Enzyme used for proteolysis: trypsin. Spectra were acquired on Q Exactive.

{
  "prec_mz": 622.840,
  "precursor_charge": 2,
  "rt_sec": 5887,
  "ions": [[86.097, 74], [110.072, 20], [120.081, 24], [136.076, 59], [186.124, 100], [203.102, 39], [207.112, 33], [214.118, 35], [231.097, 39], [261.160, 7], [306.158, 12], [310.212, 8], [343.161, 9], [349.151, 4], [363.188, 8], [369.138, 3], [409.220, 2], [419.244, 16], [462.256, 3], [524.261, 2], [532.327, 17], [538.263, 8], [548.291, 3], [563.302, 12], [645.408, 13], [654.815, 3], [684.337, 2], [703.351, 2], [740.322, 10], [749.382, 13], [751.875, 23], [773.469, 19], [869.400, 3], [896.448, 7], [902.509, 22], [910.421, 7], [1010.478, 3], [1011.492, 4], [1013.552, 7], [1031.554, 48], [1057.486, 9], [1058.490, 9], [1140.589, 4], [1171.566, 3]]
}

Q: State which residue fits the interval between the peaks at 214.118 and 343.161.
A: The match is glutamate (E): gap 129.043, residue mass 129.043.

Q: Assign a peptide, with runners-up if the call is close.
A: NVEEQLIIMR (99%)

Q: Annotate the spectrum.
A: y2 +MR = 306.158, y3 +I = 419.244, y4 +I = 532.327, y5 +L = 645.408, y6 +Q = 773.469, y7 +E = 902.509, y8 +E = 1031.554, b2 +NV = 214.118, b3 +E = 343.161, y8-H2O = 1013.552, a2 = 186.124, immonium L/I = 86.097
Apparently also in the isolation window: TEMPPHLFAVSDEAYR, charge 3, m/z 621.63; its peaks: b2 = 231.097, y3 = 409.220, y4 = 538.263, y6 = 740.322, y8 = 910.421